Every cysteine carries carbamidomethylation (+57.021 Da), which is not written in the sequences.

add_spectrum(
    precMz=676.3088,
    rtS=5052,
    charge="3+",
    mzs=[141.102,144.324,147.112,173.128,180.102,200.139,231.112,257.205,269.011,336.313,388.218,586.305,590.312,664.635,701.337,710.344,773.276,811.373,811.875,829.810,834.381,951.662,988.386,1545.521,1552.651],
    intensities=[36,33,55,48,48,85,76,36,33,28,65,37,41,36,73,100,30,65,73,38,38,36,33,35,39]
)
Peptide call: [-17.0265]-QFFSDWRDKDETTGPSK (90%)
Mods: cyclisation to pyroglutamate on the N-terminus
Formula: C90H127N23O31
Calculated mass: 2025.9068 Da
Explained intensity: 51%
Backbone bonds with an ion: 6 of 16
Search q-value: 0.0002
Stretches of unproven order: Q1-F3, S4-D5, W6-K9, D10-E11, G14-S16
Peaks accounted for: y1 (147.112); y4 (388.218); y6 (590.312); y8 (834.381); y12^2 (710.344); y14^2 (811.373); y7-H2O (701.337); a2 (231.112); int(WRDK) (586.305); y14^2 iso1 (811.875)

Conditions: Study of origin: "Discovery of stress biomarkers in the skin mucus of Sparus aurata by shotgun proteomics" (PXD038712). The material is from Sparus aurata. Sample conditions: material: skin mucus; treatment: hypoxia. Digestion enzyme: trypsin. Source instrument: Q Exactive.